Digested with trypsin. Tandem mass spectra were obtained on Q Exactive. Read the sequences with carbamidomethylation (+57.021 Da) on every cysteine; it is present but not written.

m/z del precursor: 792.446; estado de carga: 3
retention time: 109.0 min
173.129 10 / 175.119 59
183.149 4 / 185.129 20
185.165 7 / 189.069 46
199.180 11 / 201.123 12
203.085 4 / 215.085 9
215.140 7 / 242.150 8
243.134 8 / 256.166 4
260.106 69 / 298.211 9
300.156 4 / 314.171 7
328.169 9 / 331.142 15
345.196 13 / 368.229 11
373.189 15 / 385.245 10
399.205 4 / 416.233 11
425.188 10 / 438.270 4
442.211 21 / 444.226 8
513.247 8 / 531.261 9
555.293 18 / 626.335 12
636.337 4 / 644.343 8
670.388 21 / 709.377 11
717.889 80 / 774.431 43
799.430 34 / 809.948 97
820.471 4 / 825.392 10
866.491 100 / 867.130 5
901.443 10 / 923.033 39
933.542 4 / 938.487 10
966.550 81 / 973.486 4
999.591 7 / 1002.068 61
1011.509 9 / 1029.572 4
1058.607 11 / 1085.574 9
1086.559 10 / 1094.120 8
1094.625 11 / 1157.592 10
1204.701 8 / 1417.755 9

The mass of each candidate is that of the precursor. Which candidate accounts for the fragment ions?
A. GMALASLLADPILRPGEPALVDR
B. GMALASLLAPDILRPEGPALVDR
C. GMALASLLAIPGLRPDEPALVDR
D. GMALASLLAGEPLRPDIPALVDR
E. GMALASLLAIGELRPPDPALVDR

GMALASLLAIPGLRPDEPALVDR, choice C. Matches among the b and y ions: 17 for A, 16 for B, 19 for C, 16 for D and 17 for E.

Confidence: 0.99
Annotated peaks: 175.119 -> y1 | 670.388 -> y6 | 799.430 -> y7 | 1011.509 -> y9 | 717.889 -> y13^2 | 774.431 -> y14^2 | 809.948 -> y15^2 | 866.491 -> y16^2 | 923.033 -> y17^2 | 966.550 -> y18^2 | 1002.068 -> y19^2 | 1058.607 -> y20^2 | 1094.120 -> y21^2 | 189.069 -> b2 | 260.106 -> b3 | 373.189 -> b4 | 444.226 -> b5 | 531.261 -> b6 | 644.343 -> b7 | 1417.755 -> y13-NH3 | 709.377 -> y13-NH3^2 | 513.247 -> b6-H2O | 626.335 -> b7-H2O | 345.196 -> a4 | 416.233 -> a5 | 173.129 -> SL-CO internal | 185.129 -> AL internal | 201.123 -> SL internal | 203.085 -> MA internal | 256.166 -> ALA internal | 298.211 -> LLA internal | 385.245 -> LASL internal | 1094.625 -> y21^2 13C